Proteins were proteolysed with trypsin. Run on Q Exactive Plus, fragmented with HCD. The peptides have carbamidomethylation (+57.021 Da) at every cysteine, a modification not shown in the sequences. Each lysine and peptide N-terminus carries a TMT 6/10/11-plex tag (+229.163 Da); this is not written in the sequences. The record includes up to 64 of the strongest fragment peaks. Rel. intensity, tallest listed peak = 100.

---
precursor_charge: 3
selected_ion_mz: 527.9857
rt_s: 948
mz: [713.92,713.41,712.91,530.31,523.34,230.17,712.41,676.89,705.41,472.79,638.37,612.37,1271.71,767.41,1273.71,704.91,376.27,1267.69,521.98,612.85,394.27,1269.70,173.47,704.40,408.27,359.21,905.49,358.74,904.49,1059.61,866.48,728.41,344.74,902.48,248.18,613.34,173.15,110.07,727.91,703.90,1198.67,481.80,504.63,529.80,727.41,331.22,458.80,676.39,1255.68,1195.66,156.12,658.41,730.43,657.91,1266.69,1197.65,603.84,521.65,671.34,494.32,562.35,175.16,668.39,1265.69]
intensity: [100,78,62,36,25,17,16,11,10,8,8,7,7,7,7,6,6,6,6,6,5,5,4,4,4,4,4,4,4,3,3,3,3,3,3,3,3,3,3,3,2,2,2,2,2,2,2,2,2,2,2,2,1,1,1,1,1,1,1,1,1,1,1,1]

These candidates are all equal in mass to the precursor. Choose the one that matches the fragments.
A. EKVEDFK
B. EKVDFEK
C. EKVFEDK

Candidate A. The matched b and y ions number 13 for A, 8 for B and 9 for C.

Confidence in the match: 99%
Ions assigned:
230.17 whole tag
331.22 a1
358.74 b2(2+)
359.21 b1
376.27 y1
408.27 b3(2+)
472.79 b4(2+)
521.98 parent-H2O(3+)
523.34 y2
530.31 b5(2+)
603.84 b6(2+)
612.37 y6(2+)
638.37 y3
767.41 y4
866.48 y5
1059.61 b5